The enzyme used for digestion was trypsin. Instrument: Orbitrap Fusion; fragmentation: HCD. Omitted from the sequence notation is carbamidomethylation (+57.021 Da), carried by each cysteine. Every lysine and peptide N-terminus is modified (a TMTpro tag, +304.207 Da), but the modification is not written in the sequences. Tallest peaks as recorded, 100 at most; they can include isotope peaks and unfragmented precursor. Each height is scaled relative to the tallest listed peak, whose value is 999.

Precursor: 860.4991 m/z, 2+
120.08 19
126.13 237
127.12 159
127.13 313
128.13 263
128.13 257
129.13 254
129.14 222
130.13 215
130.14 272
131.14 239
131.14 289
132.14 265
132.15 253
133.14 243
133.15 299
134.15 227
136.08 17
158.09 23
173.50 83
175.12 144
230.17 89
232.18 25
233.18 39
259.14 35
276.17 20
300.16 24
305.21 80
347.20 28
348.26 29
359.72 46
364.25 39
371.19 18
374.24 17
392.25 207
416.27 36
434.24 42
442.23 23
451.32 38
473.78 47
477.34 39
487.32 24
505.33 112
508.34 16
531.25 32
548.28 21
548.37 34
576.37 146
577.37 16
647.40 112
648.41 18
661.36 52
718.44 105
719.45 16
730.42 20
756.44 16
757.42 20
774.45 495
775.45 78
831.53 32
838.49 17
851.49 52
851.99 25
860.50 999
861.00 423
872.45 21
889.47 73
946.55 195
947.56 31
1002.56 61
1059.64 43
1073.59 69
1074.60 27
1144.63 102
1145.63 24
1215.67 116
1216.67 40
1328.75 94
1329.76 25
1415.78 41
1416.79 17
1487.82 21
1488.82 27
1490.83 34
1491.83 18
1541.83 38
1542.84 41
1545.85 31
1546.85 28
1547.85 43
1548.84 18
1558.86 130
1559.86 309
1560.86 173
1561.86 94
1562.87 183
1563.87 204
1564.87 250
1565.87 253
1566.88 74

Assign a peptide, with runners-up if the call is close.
{"SLAAALDILNSATR": "99%"}

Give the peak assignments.
- tag reporter, 126.13
- tag reporter, 127.12
- tag reporter, 127.13
- tag reporter, 128.13
- tag reporter, 128.13
- tag reporter, 129.13
- tag reporter, 129.14
- tag reporter, 130.13
- tag reporter, 130.14
- tag reporter, 131.14
- tag reporter, 131.14
- tag reporter, 132.14
- tag reporter, 132.15
- tag reporter, 133.14
- tag reporter, 133.15
- tag reporter, 134.15
- y1-NH3, 158.09
- y1, 175.12
- y2-NH3, 259.14
- y2, 276.17
- internal ALD, 300.16
- intact tag, 305.21
- y3, 347.20
- a1, 364.25
- internal AALD, 371.19
- b1, 392.25
- y4, 434.24
- a2, 477.34
- b2-H2O, 487.32
- b2, 505.33
- y5-NH3, 531.25
- y5, 548.28
- a3, 548.37
- b3, 576.37
- b3 isotope, 577.37
- b4, 647.40
- b4 isotope, 648.41
- y6, 661.36
- b5, 718.44
- b5 isotope, 719.45
- y7-H2O, 756.44
- y7-NH3, 757.42
- y7, 774.45
- y7 isotope, 775.45
- b6, 831.53
- p-H2O++, 851.49
- p-H2O++ isotope, 851.99
- p++, 860.50
- p++ isotope, 861.00
- y8-NH3, 872.45
- y8, 889.47
- b7, 946.55
- b7 isotope, 947.56
- y9, 1002.56
- b8, 1059.64
- y10, 1073.59
- y10 isotope, 1074.60
- y11, 1144.63
- y11 isotope, 1145.63
- y12, 1215.67
- y12 isotope, 1216.67
- y13, 1328.75
- y13 isotope, 1329.76

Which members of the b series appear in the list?
b1, b2, b3, b4, b5, b6, b7 and b8.

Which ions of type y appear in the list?
y1, y2, y3, y4, y5, y6, y7, y8, y9, y10, y11, y12 and y13.

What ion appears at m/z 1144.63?
The peak at m/z 1144.63 is assigned to y11, which represents the last 11 residues (AALDILNSATR), charge 1+.